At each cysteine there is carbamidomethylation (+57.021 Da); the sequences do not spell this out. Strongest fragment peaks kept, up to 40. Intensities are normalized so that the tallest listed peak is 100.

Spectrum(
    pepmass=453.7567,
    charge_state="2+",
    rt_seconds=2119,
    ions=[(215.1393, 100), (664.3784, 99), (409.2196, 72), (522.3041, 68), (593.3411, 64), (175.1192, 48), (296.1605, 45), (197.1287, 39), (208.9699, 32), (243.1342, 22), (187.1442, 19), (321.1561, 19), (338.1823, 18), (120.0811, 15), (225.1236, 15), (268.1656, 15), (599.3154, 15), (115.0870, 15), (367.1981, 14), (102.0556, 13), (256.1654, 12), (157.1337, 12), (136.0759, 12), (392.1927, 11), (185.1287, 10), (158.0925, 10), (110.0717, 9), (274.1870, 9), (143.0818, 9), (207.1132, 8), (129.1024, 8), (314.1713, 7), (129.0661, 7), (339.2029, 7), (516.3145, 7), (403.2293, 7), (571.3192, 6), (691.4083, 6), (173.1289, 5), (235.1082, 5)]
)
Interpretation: ELAALAYR
Probability: 99%
Modified residues: none; Elemental formula: C41H67N11O12; Monoisotopic mass: 905.4971 Da; Error: +2.0 ppm; Explained intensity: 77%; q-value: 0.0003; Residues the ladder does not order: E1-L2
Interpreted peaks: [(175.1192, "y1"), (338.1823, "y2"), (409.2196, "y3"), (522.3041, "y4"), (593.3411, "y5"), (664.3784, "y6"), (243.1342, "b2"), (314.1713, "b3"), (158.0925, "y1-NH3"), (321.1561, "y2-NH3"), (392.1927, "y3-NH3"), (225.1236, "b2-H2O"), (296.1605, "b3-H2O"), (367.1981, "b4-H2O"), (102.0556, "a1"), (215.1393, "a2"), (115.0870, "internal-AA-CO"), (143.0818, "internal-AA"), (157.1337, "internal-LA-CO"), (185.1287, "internal-LA"), (207.1132, "internal-AY-CO"), (235.1082, "internal-AY"), (256.1654, "internal-LAA"), (136.0759, "immonium Y")]

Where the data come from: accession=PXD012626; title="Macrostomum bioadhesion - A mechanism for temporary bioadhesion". Source species: Macrostomum lignano. Sample details: strain: DV1; material: tail tissue; extract: deglycosylated. Digestion: trypsin. Recorded with HCD fragmentation (instrument: Q Exactive).